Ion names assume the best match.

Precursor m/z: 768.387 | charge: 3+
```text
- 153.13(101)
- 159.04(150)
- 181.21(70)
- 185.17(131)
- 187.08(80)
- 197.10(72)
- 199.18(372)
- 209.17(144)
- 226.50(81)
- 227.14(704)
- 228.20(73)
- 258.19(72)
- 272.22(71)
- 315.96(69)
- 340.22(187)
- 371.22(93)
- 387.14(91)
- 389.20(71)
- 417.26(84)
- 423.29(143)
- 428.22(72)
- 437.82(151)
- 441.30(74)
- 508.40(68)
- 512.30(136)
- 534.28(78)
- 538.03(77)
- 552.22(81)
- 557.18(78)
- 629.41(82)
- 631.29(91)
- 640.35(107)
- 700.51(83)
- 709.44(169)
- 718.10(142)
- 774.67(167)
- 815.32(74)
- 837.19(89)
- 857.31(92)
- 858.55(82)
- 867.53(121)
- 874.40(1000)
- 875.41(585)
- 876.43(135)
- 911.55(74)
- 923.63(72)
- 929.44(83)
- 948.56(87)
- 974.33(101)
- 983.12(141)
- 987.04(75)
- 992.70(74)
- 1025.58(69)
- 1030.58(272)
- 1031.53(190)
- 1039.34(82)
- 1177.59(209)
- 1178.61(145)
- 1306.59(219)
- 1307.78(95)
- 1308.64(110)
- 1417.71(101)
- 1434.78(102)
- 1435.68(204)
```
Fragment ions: W immonium 159.04, a_2 199.18, b_2-H2O 209.17, b_2 227.14, b_3 340.22, y_6²⁺ 389.20, b_4-H2O 423.29, y_7²⁺ 437.82, b_4 441.30, y_4 512.30, b_5-H2O 552.22, y_5 640.35, y_12²⁺ 718.10, y_13²⁺ 774.67, y_7-NH3 857.31, y_14²⁺ 867.53, y_7 874.40, y_7 13C 875.41, y_9 1030.58, y_9 13C 1031.53, y_17²⁺ 1039.34, y_10 1177.59, y_10 13C 1178.61, y_11 1306.59, y_11 13C 1307.78, y_12 1434.78
Proposed peptides:
#1 (ac)-LALTEWLQEFGVPHQYSSR	good, 85%
#2 anything else	speculative, 15%
Modifications: acetylation on the N-terminus; Molecular formula: C106H155N27O31; Intensity explained: 62%; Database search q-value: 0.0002

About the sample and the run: Species listed for the study: Homo sapiens and Mus musculus. Sample details: extract: in-gel tryptic digest. Proteins were cut into peptides with trypsin. The peptide ions were fragmented by HCD; the mass spectrometer was Orbitrap Fusion Lumos. Fragment m/z values are accurate only to about 0.5.